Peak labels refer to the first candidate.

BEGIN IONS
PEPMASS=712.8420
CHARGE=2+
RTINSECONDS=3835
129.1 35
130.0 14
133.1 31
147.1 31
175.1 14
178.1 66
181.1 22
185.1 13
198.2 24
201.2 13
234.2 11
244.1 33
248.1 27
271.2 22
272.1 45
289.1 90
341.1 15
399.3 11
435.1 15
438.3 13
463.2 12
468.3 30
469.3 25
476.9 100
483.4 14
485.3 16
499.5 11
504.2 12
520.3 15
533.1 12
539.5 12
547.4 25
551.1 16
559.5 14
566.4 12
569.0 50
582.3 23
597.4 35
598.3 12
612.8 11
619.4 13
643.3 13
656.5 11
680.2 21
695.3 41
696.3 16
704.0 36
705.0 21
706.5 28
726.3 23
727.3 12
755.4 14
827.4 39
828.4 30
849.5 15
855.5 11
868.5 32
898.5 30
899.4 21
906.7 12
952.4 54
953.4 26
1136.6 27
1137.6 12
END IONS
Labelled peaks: y1 175.1, y2 272.1, y4 468.3, y5 582.3, y6 695.3, y7 855.5, y8 952.4, y8^2+ 476.9, y9^2+ 520.3, y10 1136.6, y10^2+ 569.0, b2 289.1, b2-H2O 271.2, a1 133.1, p-H2O^2+ 704.0, y6 iso1 696.3, y8 iso1 953.4, y10 iso1 1137.6
Proposed peptides: {"C(cam)QPSPC(cam)LNPVPR": "99%"}
Modifications: carbamidomethylation on C1 and carbamidomethylation on C6
Formula: C59H97N19O18S2
Theoretical neutral mass: 1423.6700 Da
Backbone bonds with an ion: 9 of 11
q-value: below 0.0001
Source protein: Kielin/chordin-like protein (Kcp, Q3U492)
Position in protein: 231-242
Protein's organism: Mus musculus
Precursor neutral mass: 1423.669 Da
Order taken from the database: C1-Q2, P9-V10

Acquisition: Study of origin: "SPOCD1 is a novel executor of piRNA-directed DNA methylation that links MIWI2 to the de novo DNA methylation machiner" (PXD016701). The biological material was derived from Mus musculus. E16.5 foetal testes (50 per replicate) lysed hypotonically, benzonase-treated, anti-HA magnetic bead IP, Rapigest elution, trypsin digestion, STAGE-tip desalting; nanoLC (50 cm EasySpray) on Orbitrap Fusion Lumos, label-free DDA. Proteins were digested with trypsin. Fragment spectra were generated by HCD and measured on Orbitrap Fusion Lumos. Low-resolution MS/MS; allow 0.5 m/z on fragment masses.